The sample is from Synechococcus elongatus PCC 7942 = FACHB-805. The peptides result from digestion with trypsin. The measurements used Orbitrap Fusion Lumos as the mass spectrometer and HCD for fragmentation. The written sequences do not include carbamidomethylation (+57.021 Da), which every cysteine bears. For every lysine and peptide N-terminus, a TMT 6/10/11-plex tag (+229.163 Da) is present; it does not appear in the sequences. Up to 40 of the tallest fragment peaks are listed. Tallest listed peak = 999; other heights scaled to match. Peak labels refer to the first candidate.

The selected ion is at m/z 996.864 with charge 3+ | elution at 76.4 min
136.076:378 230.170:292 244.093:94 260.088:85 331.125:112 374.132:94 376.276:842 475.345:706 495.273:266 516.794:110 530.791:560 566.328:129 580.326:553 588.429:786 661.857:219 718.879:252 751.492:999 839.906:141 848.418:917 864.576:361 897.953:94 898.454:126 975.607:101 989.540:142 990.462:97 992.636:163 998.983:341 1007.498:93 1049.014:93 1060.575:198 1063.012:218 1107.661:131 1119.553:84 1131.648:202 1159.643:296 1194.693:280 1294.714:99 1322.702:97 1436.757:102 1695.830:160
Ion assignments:
y1 376.28
y2 475.35
y3 588.43
y4 751.49
y5 864.58
y6 992.64
y7 1107.66
y8 1194.69
b7 989.54
b7^2+ 495.27
b8 1060.58
b8^2+ 530.79
b9 1159.64
b9^2+ 580.33
b10 1322.70
b10^2+ 661.86
b11 1436.76
b11^2+ 718.88
b14 1695.83
b14^2+ 848.42
b15^2+ 897.95
b17^2+ 998.98
b18^2+ 1063.01
b19^2+ 1119.55
y6-17 975.61
b14-17^2+ 839.91
b17-17^2+ 990.46
a9 1131.65
a10 1294.71
internal DQ 244.09
internal SGD 260.09
internal SDQ 331.13
internal NSGD 374.13
immonium Y 136.08
cleaved tag 230.17
b15^2+ isotope 898.45
Best hit: RQFAAGEAVYNSGDVSDQLYLVK
Match confidence: near certain
Elemental formula: C128[13C]8H212N32[15N]2O41
Calculated monoisotopic mass: 2987.5758 Da
Share of listed intensity explained: 96%
Cleavages seen: 14 of 22
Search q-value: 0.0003
Observed mass: 2987.570 Da